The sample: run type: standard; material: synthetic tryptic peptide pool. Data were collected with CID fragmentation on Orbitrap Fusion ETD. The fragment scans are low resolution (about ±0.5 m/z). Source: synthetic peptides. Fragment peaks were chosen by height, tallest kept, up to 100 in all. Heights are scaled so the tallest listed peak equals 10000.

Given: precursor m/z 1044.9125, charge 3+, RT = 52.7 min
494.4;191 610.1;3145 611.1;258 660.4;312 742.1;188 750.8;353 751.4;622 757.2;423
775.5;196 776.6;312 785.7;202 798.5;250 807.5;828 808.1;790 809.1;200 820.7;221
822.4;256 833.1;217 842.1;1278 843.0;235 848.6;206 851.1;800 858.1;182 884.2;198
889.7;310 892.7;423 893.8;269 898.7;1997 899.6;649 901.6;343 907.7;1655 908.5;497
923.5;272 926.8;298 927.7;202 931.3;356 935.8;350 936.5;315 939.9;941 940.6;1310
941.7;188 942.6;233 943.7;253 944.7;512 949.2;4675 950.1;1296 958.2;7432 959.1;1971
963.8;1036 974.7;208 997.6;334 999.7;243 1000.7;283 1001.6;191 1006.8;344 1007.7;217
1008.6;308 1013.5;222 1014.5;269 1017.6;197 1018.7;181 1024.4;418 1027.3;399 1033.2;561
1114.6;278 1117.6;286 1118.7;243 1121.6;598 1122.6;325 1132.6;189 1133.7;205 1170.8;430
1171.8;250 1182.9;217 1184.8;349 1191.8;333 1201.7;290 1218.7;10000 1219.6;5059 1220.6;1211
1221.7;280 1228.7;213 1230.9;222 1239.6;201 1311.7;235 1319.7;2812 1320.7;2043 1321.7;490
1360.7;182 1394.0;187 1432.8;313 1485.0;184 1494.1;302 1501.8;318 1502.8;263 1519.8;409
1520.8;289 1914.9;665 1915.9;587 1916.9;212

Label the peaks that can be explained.
751.4 y_7
822.4 y_8
923.5 y_9
1121.6 y_11
1218.7 y_12
610.1 y_12 2+
1319.7 y_13
1432.8 y_14
1519.8 y_15
775.5 b_7
1114.6 b_10
807.5 b_15 2+
851.1 b_16 2+
907.7 b_17 2+
958.2 b_18 2+
1501.8 y_15-H2O
939.9 y_27-H2O 3+
842.1 b_16-H2O 2+
898.7 b_17-H2O 2+
949.2 b_18-H2O 2+
1122.6 y_11 iso1
1219.6 y_12 iso1
1320.7 y_13 iso1
1520.8 y_15 iso1

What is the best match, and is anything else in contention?
1. TPVLQVHPLESPAMISLTPPTTATGVFSLK: 90%

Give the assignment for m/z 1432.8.
m/z: 1432.8 | Ion: y_14 | Description: the last 14 residues (LTPPTTATGVFSLK), charge 1+

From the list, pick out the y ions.
y7, y8, y9, y11, y12, y13, y14 and y15.